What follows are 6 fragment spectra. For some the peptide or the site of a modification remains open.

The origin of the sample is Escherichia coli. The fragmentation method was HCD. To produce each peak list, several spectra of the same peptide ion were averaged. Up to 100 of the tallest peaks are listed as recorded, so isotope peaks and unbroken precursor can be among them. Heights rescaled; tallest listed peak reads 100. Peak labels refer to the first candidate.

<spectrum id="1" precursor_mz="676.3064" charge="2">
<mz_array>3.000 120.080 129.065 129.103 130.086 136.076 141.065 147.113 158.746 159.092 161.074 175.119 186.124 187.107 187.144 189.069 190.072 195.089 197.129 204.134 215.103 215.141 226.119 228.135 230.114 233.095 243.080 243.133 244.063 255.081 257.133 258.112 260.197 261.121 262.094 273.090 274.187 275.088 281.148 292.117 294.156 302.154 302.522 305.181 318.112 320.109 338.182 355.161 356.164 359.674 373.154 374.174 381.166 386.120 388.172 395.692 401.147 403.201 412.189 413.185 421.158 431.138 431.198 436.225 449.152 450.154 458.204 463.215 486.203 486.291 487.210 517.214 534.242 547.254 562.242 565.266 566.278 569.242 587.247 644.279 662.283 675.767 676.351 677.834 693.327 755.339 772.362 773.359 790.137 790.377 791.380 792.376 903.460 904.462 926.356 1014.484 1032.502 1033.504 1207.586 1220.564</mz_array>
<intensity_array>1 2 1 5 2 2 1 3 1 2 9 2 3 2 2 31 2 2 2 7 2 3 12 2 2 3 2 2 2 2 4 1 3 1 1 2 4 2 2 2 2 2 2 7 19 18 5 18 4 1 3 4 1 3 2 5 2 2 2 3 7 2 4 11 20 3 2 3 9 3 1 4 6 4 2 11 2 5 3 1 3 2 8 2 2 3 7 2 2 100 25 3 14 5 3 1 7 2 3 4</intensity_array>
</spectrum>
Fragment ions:
147.113,y1+ +K
204.134,y2+ +G
305.181,y3+ +T
436.225,y4+ +M
565.266,y5+ +E
693.327,y6+ +Q
790.377,y7+ +P
395.692,y7++
903.460,y8+ +I
1032.502,y9+ +E
1220.564,y11+ +GM
189.069,b2+ +MG
320.109,b3+ +M
449.152,b4+ +E
562.242,b5+ +I
129.103,y1-H2O+
130.086,y1-NH3+
186.124,y2-H2O+
187.107,y2-NH3+
547.254,y5-H2O+
772.362,y7-H2O+
1014.484,y9-H2O+
431.138,b4-H2O+
161.074,a2+
292.117,a3+
421.158,a4+
534.242,a5+
215.141,internal EI-CO
226.119,internal PQ
230.114,internal QE-CO
233.095,internal MT
243.133,internal EI
258.112,internal QE
318.112,internal GME
355.161,internal PQE
356.164,internal MEI-H2O
374.174,internal MEI
431.198,internal GMEI
486.203,internal PQEM
587.247,internal PQEMT
644.279,internal PQEMTG
190.072,b2+ isotope
450.154,b4+ isotope
487.210,internal PQEM isotope
566.278,y5+ isotope
773.359,y7-H2O+ isotope
791.380,y7+ isotope
792.376,y7+ 2nd isotope
904.462,y8+ isotope
1033.504,y9+ isotope
Peptide call: MGMEIPQEMTGK - secure
Backbone bonds with an ion: 11 of 11 | Species: Escherichia coli | Order not shown by the fragments: none

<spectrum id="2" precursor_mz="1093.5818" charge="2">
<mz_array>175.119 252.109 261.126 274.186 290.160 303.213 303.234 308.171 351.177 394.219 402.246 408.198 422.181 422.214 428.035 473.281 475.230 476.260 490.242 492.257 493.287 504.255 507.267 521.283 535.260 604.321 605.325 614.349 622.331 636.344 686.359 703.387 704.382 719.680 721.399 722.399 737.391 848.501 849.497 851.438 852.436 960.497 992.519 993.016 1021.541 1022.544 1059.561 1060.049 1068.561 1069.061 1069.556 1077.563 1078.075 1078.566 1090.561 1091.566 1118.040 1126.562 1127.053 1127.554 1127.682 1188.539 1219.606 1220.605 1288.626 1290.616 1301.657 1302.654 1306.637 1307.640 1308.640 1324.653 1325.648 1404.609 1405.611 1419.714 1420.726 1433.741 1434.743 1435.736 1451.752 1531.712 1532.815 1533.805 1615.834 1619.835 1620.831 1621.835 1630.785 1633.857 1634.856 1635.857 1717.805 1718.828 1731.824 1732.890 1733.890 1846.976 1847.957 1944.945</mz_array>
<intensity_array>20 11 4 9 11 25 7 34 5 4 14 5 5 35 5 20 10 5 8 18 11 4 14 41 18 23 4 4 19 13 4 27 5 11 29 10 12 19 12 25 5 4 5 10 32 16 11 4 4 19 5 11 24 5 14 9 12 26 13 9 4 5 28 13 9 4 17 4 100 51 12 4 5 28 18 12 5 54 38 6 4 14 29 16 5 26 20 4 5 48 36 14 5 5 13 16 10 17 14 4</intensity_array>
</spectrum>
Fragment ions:
175.119,y1+ +R
274.186,y2+ +V
402.246,y3+ +Q
473.281,y4+ +A
636.344,y5+ +Y
737.391,y6+ +T
851.438,y7+ +N
1021.541,y9+ +GI
308.171,b3+ +LGH
422.214,b4+ +N
521.283,b5+ +V
622.331,b6+ +T
721.399,b7+ +V
848.501,b8+ +I(me)
290.160,b3-H2O+
504.255,b5-NH3+
604.321,b6-H2O+
703.387,b7-H2O+
1532.815,b15-H2O+
394.219,a4+
493.287,a5+
351.177,internal HNV
408.198,internal GHNV
605.325,b6-H2O+ isotope
704.382,b7-H2O+ isotope
722.399,b7+ isotope
849.497,b8+ isotope
852.436,y7+ isotope
1022.544,y9+ isotope
1533.805,b15-H2O+ isotope
Peptide call: LGHNVTVI(me)SES(me)GINTYAQVR - secure
Backbone bonds with an ion: 14 of 19 | Species: Escherichia coli | Order not shown by the fragments: L1-H3, S9-S11, G12-I13

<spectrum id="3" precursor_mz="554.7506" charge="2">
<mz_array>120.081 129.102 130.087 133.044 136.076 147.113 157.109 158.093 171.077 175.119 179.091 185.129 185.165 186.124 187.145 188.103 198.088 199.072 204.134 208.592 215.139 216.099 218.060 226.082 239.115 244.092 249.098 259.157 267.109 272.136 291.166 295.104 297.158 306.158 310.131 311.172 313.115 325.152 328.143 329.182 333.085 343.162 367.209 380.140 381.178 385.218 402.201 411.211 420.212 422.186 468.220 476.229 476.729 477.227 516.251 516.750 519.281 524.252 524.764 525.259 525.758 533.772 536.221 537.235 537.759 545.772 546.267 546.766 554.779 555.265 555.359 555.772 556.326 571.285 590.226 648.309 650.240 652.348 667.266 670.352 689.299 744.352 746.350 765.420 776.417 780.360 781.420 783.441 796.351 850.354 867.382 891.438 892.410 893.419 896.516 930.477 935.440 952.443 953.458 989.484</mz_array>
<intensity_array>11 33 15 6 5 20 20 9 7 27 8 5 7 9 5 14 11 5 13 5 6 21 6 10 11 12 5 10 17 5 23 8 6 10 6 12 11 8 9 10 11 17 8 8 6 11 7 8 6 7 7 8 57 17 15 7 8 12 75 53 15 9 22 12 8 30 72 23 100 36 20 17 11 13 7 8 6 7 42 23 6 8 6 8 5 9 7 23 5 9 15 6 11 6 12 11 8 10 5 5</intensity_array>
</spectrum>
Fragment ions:
147.113,y1+ +K
204.134,y2+ +G
291.166,y3+ +S
420.212,y4+ +E
519.281,y5+ +V
648.309,y6+ +E
776.417,y7+ +K
891.438,y8+ +D
218.060,b2+ +C(cam)G
333.085,b3+ +D
590.226,b5+ +KE
689.299,b6+ +V
129.102,y1-H2O+
130.087,y1-NH3+
186.124,y2-H2O+
402.201,y4-H2O+
133.044,a1+
Peptide call: C(cam)GDKEVESGK - probable
Backbone bonds with an ion: 8 of 9 | Species: Escherichia coli | Order not shown by the fragments: C1-G2

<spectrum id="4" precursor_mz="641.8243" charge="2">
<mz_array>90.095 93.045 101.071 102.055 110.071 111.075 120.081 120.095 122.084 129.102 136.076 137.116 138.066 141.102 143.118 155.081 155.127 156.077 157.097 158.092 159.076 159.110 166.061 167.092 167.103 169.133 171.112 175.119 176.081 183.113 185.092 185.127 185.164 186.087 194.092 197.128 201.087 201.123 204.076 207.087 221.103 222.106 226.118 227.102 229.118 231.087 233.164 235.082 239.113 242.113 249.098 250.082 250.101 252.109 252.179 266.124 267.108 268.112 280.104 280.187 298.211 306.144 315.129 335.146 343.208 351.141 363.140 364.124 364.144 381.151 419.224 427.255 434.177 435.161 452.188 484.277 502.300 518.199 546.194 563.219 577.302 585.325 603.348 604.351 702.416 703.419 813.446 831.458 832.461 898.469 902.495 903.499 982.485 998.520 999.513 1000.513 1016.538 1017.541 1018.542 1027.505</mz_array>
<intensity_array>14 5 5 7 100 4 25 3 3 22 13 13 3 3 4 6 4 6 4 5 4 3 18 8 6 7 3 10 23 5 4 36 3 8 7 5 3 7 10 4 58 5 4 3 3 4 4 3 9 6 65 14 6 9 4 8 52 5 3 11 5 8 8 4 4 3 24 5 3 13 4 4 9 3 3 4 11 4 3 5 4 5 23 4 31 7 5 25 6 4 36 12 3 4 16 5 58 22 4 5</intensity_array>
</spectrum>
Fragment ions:
185.127,y1+ +R(+10)
298.211,y2+ +I
502.300,y4+ +GF
603.348,y5+ +T
702.416,y6+ +V
831.458,y7+ +E
902.495,y8+ +A
1016.538,y9+ +N
577.302,y10++ +H
267.108,b2+ +EH
381.151,b3+ +N
452.188,b4+ +A
813.446,y7-H2O+
998.520,y9-H2O+
999.513,y9-NH3+
249.098,b2-H2O+
363.140,b3-H2O+
364.124,b3-NH3+
434.177,b4-H2O+
435.161,b4-NH3+
563.219,b5-H2O+
102.055,a1+
239.113,a2+
158.092,internal NA-CO
159.076,internal TG
183.113,internal VT-H2O
186.087,internal NA
201.087,internal AE
201.123,internal VT
229.118,internal EV
252.109,internal HN
306.144,internal TGF
315.129,internal NAE
419.224,internal TGFI
110.071,H immonium
120.081,F immonium
111.075,H immonium isotope
250.101,b2-H2O+ isotope
268.112,b2+ isotope
364.144,b3-H2O+ isotope
604.351,y5+ isotope
703.419,y6+ isotope
832.461,y7+ isotope
903.499,y8+ isotope
1000.513,y9-NH3+ isotope
1017.541,y9+ isotope
1018.542,y9+ 2nd isotope
Peptide call: EHNAEVTGFIR(+10) - secure
Backbone bonds with an ion: 9 of 10 | Species: Escherichia coli | Order not shown by the fragments: G8-F9

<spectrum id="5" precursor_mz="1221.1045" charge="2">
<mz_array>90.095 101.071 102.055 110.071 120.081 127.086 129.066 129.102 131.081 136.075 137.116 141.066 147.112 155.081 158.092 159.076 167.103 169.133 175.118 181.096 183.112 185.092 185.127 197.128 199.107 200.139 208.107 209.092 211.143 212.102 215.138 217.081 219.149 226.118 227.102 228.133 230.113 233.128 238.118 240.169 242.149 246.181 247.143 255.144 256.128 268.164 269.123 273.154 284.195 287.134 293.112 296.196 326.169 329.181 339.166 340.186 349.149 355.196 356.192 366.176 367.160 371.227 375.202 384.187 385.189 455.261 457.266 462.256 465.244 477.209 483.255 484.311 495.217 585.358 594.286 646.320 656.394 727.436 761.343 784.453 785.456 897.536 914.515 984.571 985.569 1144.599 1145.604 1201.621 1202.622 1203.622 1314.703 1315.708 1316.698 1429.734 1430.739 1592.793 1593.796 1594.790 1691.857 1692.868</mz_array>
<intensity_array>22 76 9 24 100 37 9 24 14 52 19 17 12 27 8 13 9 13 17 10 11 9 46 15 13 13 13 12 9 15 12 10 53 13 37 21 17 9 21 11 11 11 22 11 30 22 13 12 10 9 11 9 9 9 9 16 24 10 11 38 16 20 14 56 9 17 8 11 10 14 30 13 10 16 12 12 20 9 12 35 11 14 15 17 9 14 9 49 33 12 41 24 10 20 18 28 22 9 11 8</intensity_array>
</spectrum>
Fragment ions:
247.143,b2+ +FV
375.202,b3+ +Q
158.092,y1-H2O+
159.076,y1-NH3+
457.266,y4-H2O+
219.149,a2+
101.071,Q immonium
120.081,F immonium
136.075,Y immonium
Peptide call: FVQPGTQ(deam)VYDLGC(cam)SLGAATLSVR(cit) - uncertain

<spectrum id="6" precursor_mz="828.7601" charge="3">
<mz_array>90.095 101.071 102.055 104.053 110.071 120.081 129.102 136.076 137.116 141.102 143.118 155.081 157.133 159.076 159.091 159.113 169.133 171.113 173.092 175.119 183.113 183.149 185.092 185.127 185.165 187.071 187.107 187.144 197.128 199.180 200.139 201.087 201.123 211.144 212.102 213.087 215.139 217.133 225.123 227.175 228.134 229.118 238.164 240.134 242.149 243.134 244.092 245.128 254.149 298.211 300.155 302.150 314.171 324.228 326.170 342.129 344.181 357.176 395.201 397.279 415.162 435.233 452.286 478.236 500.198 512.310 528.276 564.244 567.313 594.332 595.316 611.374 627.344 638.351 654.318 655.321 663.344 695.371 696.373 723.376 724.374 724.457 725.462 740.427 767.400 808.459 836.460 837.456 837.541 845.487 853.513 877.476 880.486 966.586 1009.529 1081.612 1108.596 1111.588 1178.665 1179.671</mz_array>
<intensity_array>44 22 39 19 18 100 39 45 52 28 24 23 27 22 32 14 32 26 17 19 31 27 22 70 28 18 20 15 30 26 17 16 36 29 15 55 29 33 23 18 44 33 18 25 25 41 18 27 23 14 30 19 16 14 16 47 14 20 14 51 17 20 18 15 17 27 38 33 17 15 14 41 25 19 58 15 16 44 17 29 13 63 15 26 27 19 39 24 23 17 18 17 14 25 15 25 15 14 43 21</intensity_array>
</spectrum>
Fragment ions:
228.134,b2+ +LN
159.076,y1-NH3+
243.134,y4-H2O++
528.276,y9-NH3++
663.344,b7-NH3+
1111.588,b11-H2O+
200.139,a2+
102.055,E immonium
120.081,F immonium
Peptide call: LNIGNPAPF(deam)GFDAPDEILVDVIR(cit) - uncertain; else TRQLQLYRNSEDFYPSPLTR - outside chance
More than one sequence is compatible with the scan.